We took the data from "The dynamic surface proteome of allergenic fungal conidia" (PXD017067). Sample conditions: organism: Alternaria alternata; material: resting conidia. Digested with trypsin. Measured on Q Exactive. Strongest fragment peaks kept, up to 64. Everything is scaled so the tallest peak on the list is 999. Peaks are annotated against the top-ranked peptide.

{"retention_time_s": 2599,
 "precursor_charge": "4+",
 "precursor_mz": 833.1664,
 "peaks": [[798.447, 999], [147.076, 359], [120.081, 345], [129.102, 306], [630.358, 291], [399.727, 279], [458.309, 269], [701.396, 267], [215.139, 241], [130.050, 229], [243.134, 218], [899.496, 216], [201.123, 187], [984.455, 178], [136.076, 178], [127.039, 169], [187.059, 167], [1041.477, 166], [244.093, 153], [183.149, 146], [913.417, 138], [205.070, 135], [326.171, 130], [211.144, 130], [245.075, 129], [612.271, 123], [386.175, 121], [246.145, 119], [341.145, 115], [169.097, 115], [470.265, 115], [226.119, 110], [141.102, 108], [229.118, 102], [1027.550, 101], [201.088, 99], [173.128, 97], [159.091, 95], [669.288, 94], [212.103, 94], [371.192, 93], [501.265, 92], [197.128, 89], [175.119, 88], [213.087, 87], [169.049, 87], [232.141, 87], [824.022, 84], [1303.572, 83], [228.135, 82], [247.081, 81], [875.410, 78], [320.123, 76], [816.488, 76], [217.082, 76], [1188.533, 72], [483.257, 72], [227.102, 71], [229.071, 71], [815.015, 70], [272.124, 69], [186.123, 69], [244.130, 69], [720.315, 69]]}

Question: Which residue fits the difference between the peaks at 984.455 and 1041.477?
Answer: The gap amounts to 57.022; the matching residue is glycine (G) at residue mass 57.021.

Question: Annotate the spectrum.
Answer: {"F immonium": 120.081, "internal PA-CO": 141.102, "internal PA": 169.097, "internal TV-CO": 173.128, "y1+": 175.119, "internal EA": 201.088, "internal TV": 201.123, "internal DE-CO": 217.082, "internal PAG": 226.119, "internal PE": 227.102, "internal VQ": 228.135, "internal DI": 229.118, "y2+": 232.141, "internal AGD": 244.093, "internal KD": 244.130, "internal DE": 245.075, "internal GFD": 320.123, "internal PAGD": 341.145, "b3+": 386.175, "y8++": 399.727, "y4+": 458.309, "b5+": 612.271, "y6+": 630.358, "y7+": 701.396, "y8+": 798.447, "y9+": 899.496, "b8+": 913.417, "b9+": 984.455, "y10+": 1027.550, "b10+": 1041.477, "b12+": 1303.572}

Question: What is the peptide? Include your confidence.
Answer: DNRPEGPFAGFDEATVVKDGTVQTPAGDIIGR
Confidence: 99%

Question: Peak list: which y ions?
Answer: y1, y2, y4, y6, y7, y8, y9 and y10.